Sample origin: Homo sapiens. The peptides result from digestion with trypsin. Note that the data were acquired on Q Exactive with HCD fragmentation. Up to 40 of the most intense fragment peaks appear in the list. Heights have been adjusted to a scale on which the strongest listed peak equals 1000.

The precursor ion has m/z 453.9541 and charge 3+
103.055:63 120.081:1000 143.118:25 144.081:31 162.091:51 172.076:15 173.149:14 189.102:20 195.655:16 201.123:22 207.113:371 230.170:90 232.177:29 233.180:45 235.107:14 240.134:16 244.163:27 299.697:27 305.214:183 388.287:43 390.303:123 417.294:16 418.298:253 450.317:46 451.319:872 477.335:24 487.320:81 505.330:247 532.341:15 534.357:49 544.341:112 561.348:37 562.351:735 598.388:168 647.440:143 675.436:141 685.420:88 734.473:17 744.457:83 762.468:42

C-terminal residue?
It is lysine (K).

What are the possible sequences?
#1 (+304.21)-LSGLSFK(+304.21) (prob. 99%)

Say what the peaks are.
| m/z | ion |
|---|---|
| 120.081 | imm. F |
| 201.123 | LS internal |
| 207.113 | SF-CO internal |
| 235.107 | SF internal |
| 299.697 | y(2)²⁺ |
| 305.214 | whole tag |
| 390.303 | a(1) |
| 418.298 | b(1) |
| 451.319 | y(1) |
| 477.335 | a(2) |
| 487.320 | b(2)-H2O |
| 505.330 | b(2) |
| 534.357 | a(3) |
| 544.341 | b(3)-H2O |
| 562.351 | b(3) |
| 598.388 | y(2) |
| 647.440 | a(4) |
| 675.436 | b(4) |
| 685.420 | y(3) |
| 734.473 | a(5) |
| 744.457 | b(5)-H2O |
| 762.468 | b(5) |

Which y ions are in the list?
y1, y2 and y3.

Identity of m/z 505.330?
It is b(2) at m/z 505.330: the first 2 residues (LS), charge 1+.

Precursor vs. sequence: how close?
The expected m/z is 453.9546, making the error -1.0 ppm.